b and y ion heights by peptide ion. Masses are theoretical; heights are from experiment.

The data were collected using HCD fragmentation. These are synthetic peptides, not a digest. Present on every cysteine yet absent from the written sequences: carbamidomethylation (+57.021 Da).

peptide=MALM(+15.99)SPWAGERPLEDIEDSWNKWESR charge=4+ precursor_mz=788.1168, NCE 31
```text
{175.119, 17%} (y1)
{203.085, 100%} (b2)
{262.151, 43%} (y2)
{316.169, 73%} (b3)
{391.194, 10%} (y3)
{463.204, 8%} (b4)
{546.765, 25%} (y8^2+)
{550.236, 5%} (b5)
{577.273, 25%} (y4)
{604.278, 12%} (y9^2+)
{668.799, 9%} (y10^2+)
{672.315, 6%} (b12^2+)
{705.368, 7%} (y5)
{725.341, 13%} (y11^2+)
{749.354, 8%} (y18^3+)
{773.033, 7%} (y19^3+)
{819.411, 17%} (y6)
{835.059, 12%} (y20^3+)
{867.410, 62%} (y21^3+)
{896.421, 50%} (y22^3+)
{945.433, 32%} (y23^3+)
{983.128, 18%} (y24^3+)
{1005.490, 7%} (y7)
{1006.807, 7%} (y25^3+)
{1123.527, 10%} (y18^2+)
{1252.085, 8%} (y20^2+)
{1300.612, 9%} (y21^2+)
{1344.128, 7%} (y22^2+)
```

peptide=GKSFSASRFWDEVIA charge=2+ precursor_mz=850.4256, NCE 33
```text
{186.124, 40%} (b2)
{203.139, 29%} (y2)
{273.156, 10%} (b3)
{635.304, 24%} (b11^2+)
{699.826, 100%} (b12^2+)
{749.360, 61%} (b13^2+)
{805.902, 14%} (b14^2+)
{1122.558, 9%} (y9)
{1269.601, 19%} (b11)
{1280.627, 17%} (y11)
{1398.644, 34%} (b12)
{1427.695, 17%} (y12)
{1497.712, 21%} (b13)
{1514.727, 16%} (y13)
```

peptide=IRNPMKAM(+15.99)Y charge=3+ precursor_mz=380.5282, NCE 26
```text
{182.081, 33%} (y1)
{192.621, 3%} (b3^2+)
{241.148, 8%} (b4^2+)
{270.192, 12%} (b2)
{329.117, 5%} (y2)
{378.675, 30%} (y6^2+)
{384.235, 100%} (b3)
{400.154, 4%} (y3)
{406.234, 21%} (b7^2+)
{479.752, 32%} (b8^2+)
{481.288, 1%} (b4)
{513.747, 22%} (y8^2+)
{528.249, 52%} (y4)
{612.329, 12%} (b5)
{659.289, 13%} (y5)
{740.424, 3%} (b6)
{756.342, 3%} (y6)
```

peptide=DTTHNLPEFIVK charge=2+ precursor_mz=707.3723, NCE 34
```text
{147.113, 60%} (y1)
{217.082, 7%} (b2)
{246.181, 53%} (y2)
{359.265, 12%} (y3)
{390.188, 7%} (b7^2+)
{454.709, 6%} (b8^2+)
{455.188, 25%} (b4)
{506.334, 18%} (y4)
{528.243, 10%} (b9^2+)
{548.811, 32%} (y9^2+)
{569.231, 62%} (b5)
{599.335, 11%} (y10^2+)
{635.376, 2%} (y5)
{649.859, 2%} (y11^2+)
{682.315, 100%} (b6)
{732.429, 57%} (y6)
{845.513, 21%} (y7)
{908.411, 56%} (b8)
{959.556, 35%} (y8)
{1055.479, 61%} (b9)
{1096.615, 13%} (y9)
{1168.563, 22%} (b10)
{1267.632, 3%} (b11)
```

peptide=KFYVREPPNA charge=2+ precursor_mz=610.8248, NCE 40
```text
{204.098, 5%} (y2)
{276.171, 11%} (b2)
{301.151, 33%} (y3)
{398.203, 89%} (y4)
{412.227, 2%} (b6^2+)
{439.234, 5%} (b3)
{460.753, 7%} (b7^2+)
{509.279, 3%} (b8^2+)
{527.246, 2%} (y5)
{538.302, 6%} (b4)
{566.301, 17%} (b9^2+)
{683.347, 15%} (y6)
{694.404, 9%} (b5)
{782.416, 34%} (y7)
{823.446, 10%} (b6)
{920.499, 9%} (b7)
{945.479, 100%} (y8)
{1092.547, 70%} (y9)
```

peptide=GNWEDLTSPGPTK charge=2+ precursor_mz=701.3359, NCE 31
```text
{147.113, 18%} (y1)
{172.072, 10%} (b2)
{248.160, 2%} (y2)
{345.213, 18%} (y3)
{358.151, 17%} (b3)
{402.235, 16%} (y4)
{499.287, 100%} (y5)
{586.320, 43%} (y6)
{602.221, 1%} (b5)
{615.804, 2%} (y11^2+)
{687.367, 39%} (y7)
{715.305, 2%} (b6)
{800.451, 21%} (y8)
{816.352, 1%} (b7)
{903.384, 1%} (b8)
{915.478, 69%} (y9)
{1044.521, 32%} (y10)
{1230.600, 6%} (y11)
```

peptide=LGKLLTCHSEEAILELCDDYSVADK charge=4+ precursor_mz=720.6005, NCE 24
```text
{147.113, 10%} (y1)
{171.113, 11%} (b2)
{262.140, 7%} (y2)
{333.177, 14%} (y3)
{432.245, 6%} (y4)
{456.701, 2%} (y8^2+)
{519.277, 13%} (y5)
{536.716, 25%} (y9^2+)
{565.631, 5%} (b15^3+)
{593.258, 19%} (y10^2+)
{603.326, 3%} (b16^3+)
{634.819, 5%} (b11^2+)
{656.669, 2%} (b17^3+)
{670.337, 41%} (b12^2+)
{682.341, 14%} (y6)
{726.879, 81%} (b13^2+)
{783.421, 46%} (b14^2+)
{797.368, 17%} (y7)
{847.943, 100%} (b15^2+)
{903.763, 15%} (y23^3+)
{904.485, 27%} (b16^2+)
{912.395, 41%} (y8)
{1072.425, 37%} (y9)
{1099.527, 3%} (b19^2+)
{1185.509, 8%} (y10)
{1314.552, 4%} (y11)
```

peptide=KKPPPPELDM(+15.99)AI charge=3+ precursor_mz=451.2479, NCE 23
```text
{129.102, 6%} (b2^2+)
{132.102, 27%} (y1)
{203.139, 10%} (y2)
{226.155, 1%} (b4^2+)
{257.197, 2%} (b2)
{274.681, 4%} (b5^2+)
{323.208, 1%} (b6^2+)
{350.174, 1%} (y3)
{387.729, 1%} (b7^2+)
{444.271, 2%} (b8^2+)
{451.303, 9%} (b4)
{501.785, 26%} (b9^2+)
{575.302, 60%} (b10^2+)
{610.821, 100%} (b11^2+)
{804.381, 1%} (y7)
{1002.562, 1%} (b9)
```